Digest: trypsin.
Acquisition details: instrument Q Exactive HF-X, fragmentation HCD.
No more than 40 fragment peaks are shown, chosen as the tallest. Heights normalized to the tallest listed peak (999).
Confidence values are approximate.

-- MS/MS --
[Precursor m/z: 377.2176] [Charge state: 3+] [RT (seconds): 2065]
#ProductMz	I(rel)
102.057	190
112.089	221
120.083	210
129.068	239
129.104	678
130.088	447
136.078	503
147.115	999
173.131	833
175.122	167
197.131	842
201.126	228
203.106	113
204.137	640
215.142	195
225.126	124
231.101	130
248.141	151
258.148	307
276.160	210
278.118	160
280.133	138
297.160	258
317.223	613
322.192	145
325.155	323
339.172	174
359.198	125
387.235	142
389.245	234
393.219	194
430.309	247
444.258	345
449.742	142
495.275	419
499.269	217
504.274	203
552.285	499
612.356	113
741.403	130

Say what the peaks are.
147.115 → y1
276.160 → y2
389.245 → y3
504.274 → y4
387.235 → y6^2
444.258 → y7^2
741.403 → b6
129.104 → y1-18
130.088 → y1-17
258.148 → y2-18
225.126 → b2-18
339.172 → b3-18
495.275 → b4-18
248.141 → b4-18^2
102.057 → a1
215.142 → a2
499.269 → internal-NRLD
112.089 → imm. R-17

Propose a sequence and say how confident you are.
EINRLDLEK (prob. 0.99)

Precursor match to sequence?
Error +15.1 ppm vs. calculated m/z 377.2119.

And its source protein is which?
Thymidylate kinase (tmk, A0A1D2KF56, Brochothrix thermosphacta), residues 155 to 163.

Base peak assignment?
The identity of the m/z 147.115 peak is y1: the last residue (K), charge 1+.